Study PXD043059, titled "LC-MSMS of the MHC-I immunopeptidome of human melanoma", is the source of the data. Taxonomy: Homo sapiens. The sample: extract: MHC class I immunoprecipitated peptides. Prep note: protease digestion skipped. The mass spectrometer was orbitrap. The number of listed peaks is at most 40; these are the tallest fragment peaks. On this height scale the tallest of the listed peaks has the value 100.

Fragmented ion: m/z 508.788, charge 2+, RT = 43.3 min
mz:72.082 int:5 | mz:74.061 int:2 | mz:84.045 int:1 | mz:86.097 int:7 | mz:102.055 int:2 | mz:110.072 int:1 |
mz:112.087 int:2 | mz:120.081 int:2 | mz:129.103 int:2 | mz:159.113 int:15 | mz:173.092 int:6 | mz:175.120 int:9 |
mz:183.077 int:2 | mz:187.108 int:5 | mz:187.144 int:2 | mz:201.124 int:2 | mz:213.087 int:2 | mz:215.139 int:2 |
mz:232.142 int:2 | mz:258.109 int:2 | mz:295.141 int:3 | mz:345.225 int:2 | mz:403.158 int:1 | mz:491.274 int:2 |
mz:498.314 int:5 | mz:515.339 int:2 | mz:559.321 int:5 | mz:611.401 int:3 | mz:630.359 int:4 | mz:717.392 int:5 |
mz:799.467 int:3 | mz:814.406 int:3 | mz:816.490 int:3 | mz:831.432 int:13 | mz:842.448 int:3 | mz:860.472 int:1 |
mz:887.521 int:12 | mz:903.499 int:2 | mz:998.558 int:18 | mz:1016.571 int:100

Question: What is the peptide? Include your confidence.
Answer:
  EAGMIALRR [0.99]

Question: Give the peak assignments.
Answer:
- p, 1016.571
- y8, 887.521
- y1, 175.120
- imm. L/I, 86.097
- a2, 173.092
- y4-17, 498.314
- y7, 816.490
- b8, 842.448
- y5-17, 611.401
- y7-17, 799.467
- b3, 258.109
- imm. R-17, 112.087
- y4, 515.339
- b2-18, 183.077
- a1, 102.055
- imm. E-18, 84.045

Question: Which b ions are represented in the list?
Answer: b3 and b8.

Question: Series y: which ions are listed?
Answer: y1, y4, y7 and y8.

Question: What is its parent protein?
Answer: 26S proteasome regulatory subunit 6A (PSMC3, P17980), residues 402 to 410.